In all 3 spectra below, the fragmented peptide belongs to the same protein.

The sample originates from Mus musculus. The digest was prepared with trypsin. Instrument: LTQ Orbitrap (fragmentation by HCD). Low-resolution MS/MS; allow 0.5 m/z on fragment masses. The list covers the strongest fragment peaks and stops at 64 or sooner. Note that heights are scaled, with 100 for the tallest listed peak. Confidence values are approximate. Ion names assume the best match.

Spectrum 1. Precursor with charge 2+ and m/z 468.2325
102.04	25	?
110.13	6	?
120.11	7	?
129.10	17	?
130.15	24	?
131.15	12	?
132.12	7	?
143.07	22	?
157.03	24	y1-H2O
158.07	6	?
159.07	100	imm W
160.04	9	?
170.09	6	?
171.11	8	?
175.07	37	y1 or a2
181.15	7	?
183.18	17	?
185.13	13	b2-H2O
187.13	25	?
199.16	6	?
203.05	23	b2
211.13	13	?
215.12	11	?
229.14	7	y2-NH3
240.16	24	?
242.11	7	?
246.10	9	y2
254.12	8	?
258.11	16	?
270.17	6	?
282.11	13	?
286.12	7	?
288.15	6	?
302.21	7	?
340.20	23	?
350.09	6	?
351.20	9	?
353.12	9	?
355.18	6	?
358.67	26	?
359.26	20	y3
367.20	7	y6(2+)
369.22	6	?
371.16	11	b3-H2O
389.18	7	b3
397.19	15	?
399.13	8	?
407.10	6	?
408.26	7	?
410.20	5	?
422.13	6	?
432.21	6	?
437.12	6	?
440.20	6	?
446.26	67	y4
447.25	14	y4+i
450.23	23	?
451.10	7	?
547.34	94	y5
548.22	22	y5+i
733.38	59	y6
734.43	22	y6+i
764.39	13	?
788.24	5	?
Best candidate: SDWTSLAR
Estimated probability: 99%

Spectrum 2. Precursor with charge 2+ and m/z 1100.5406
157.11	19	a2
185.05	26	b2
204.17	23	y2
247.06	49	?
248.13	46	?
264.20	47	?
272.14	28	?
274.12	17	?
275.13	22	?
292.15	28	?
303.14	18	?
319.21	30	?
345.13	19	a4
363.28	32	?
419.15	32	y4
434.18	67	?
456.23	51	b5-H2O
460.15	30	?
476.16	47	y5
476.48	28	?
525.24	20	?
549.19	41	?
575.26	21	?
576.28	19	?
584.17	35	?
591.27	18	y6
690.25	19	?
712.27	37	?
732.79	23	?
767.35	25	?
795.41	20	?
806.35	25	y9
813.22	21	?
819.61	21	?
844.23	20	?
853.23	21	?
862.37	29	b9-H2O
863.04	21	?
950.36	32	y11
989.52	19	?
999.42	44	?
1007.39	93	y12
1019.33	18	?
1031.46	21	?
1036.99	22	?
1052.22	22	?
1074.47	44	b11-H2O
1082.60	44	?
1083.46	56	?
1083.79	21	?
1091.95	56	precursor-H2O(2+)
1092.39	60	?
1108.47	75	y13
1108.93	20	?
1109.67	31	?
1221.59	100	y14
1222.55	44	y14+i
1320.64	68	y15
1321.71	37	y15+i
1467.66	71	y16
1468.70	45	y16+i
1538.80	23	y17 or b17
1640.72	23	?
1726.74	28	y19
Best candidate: AITSTSTAFVLTGGSSGADGSQGK
Estimated probability: 99%

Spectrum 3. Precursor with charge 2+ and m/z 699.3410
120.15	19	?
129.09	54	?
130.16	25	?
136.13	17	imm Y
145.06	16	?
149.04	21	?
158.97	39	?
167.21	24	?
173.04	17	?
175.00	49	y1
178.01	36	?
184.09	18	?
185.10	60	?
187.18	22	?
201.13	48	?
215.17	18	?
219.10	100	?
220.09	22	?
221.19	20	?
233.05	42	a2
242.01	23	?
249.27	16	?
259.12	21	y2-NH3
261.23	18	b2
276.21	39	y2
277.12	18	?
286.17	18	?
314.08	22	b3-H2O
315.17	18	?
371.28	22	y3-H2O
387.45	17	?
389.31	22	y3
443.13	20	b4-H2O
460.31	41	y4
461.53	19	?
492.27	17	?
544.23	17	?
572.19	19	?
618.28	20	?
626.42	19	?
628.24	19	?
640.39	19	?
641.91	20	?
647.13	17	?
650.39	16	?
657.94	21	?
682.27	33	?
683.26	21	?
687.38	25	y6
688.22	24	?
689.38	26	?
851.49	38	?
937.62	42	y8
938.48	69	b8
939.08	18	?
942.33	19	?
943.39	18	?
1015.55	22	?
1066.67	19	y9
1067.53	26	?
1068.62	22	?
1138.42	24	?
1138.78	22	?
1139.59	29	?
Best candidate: EMAESYNIAITR
Estimated probability: 99%

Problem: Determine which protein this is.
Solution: Little elongation complex subunit 1 (Ice1, E9Q286).